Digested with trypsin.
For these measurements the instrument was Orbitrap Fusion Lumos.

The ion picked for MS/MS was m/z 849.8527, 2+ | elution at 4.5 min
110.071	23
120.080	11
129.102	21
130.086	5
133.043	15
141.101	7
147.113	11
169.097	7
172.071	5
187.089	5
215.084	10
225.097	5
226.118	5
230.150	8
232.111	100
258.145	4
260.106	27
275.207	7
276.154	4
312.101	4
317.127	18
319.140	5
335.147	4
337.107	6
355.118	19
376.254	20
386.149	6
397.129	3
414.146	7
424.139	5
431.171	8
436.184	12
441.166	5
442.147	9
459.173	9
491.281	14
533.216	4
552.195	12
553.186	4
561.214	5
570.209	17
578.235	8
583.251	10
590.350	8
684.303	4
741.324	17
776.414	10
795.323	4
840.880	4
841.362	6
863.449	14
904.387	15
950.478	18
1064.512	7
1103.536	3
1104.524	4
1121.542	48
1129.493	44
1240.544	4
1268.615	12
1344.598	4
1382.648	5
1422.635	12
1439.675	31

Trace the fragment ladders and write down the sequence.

Converting the precursor at m/z 849.8527 (2+) to neutral mass gives 1697.691 Da.

y ions: C-terminus first, starting mass water plus a proton (19.018):
y1 147.113: +128.095 = K
y2 276.154: +129.041 = E
y3 436.184: +160.030 = C(+57.02)
y4 583.251: +147.067 = F
y5 684.303: +101.052 = T
y6 741.324: +57.021 = G
y7 904.387: +163.063 = Y
y9 1129.493: +225.106 = perhaps P + Q (order unknown)
y11 1344.598: +215.105 = perhaps N + T, or Q + S (order unknown)
The whole peptide (MH+) lies 354.10 above the last y ion, matching an unresolved gap

Starting from a proton (1.007), the b series reads from the N-terminus:
b? 355.118: +354.111 = an unresolved gap
b? 442.147: +87.029 = S
b? 570.209: +128.062 = Q
b? 795.323: +225.114 = perhaps P + Q (order unknown)

Reading, N- to C-terminus: [gap 354.111]SQ[gap 225.114]YGTFC[Carbamidomethyl]EK (unresolved stretches are given as masses).

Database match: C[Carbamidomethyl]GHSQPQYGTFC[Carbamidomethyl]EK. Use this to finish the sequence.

The gap of 354.111 is C[Carbamidomethyl]GH, calculated 354.111.
The gap of 225.114 is PQ, calculated 225.111.
Whole peptide: calculated 1697.693 Da, measured 1697.691.

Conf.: 99%
Peak assignments: 110.07 (H immonium); 120.08 (F immonium); 129.10 (y(1)-H2O); 130.09 (y(1)-NH3); 133.04 (a(1)); 147.11 (y(1)); 258.15 (y(2)-H2O); 276.15 (y(2)); 337.11 (b(3)-H2O); 355.12 (b(3)); 424.14 (b(4)-H2O); 436.18 (y(3)); 442.15 (b(4)); 552.20 (b(5)-H2O); 553.19 (b(5)-NH3); 570.21 (b(5)); 583.25 (y(4)); 684.30 (y(5)); 741.32 (y(6)); 795.32 (b(7)); 904.39 (y(7)); 1129.49 (y(9)); 1240.54 (y(10)-NH3); 1344.60 (y(11))